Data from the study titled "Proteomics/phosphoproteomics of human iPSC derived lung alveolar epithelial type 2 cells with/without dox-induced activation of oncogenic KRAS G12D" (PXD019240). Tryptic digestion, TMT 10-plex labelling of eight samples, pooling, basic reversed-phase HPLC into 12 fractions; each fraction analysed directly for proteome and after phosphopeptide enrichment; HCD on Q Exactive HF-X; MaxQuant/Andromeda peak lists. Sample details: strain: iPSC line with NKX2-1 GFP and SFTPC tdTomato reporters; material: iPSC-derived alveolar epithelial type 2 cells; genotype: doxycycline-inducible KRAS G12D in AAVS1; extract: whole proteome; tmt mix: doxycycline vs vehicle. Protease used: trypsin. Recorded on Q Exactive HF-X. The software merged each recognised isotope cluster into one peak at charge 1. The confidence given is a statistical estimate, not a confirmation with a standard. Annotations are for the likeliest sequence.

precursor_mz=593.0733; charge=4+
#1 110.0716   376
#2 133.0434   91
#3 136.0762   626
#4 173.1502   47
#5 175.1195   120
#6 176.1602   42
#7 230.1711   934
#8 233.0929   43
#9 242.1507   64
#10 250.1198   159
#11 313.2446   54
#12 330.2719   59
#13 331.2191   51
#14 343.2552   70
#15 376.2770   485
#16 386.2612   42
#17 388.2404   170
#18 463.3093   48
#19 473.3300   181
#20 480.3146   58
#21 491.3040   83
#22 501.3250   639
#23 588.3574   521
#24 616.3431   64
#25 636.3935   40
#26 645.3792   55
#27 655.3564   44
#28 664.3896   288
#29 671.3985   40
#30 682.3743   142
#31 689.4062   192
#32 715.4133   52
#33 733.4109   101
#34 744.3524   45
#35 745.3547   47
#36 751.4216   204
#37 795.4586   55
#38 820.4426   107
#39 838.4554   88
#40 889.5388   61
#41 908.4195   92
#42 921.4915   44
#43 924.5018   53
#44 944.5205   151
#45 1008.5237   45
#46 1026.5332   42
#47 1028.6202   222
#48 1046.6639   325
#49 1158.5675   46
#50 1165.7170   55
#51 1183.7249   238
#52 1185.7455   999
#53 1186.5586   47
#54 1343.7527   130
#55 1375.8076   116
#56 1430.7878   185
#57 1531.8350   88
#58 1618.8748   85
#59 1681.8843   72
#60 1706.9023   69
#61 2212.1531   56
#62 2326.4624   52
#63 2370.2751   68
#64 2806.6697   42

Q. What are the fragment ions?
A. y1+ = 376.2770, y2+ = 491.3040, y3+ = 588.3574, y4+ = 689.4062, y5+ = 1046.6639, y6+ = 1183.7249, y7+ = 1343.7527, y8+ = 1430.7878, y9+ = 1531.8350, y10+ = 1618.8748, b1+ = 331.2191, b2+ = 388.2404, b3+ = 501.3250, b4+ = 664.3896, b5+ = 751.4216, b6+ = 838.4554, b8+ = 1026.5332, b9+ = 1186.5586, y4-H2O+ = 671.3985, y6-H2O+ = 1165.7170, b5-H2O+ = 733.4109, b6-H2O+ = 820.4426, b7-H2O+ = 921.4915, b8-H2O+ = 1008.5237, a3+ = 473.3300, a4+ = 636.3935, a9+ = 1158.5675, int. C(cam)HK(tmt) = 655.3564, H immonium = 110.0716, C(cam) immonium = 133.0434, Y immonium = 136.0762, tag ion = 230.1711

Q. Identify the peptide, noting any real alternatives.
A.
1) (tmt)-TGIYSSTSC(cam)HK(tmt)TPDK(tmt) (confident)

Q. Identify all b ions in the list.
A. b1, b2, b3, b4, b5, b6, b8 and b9.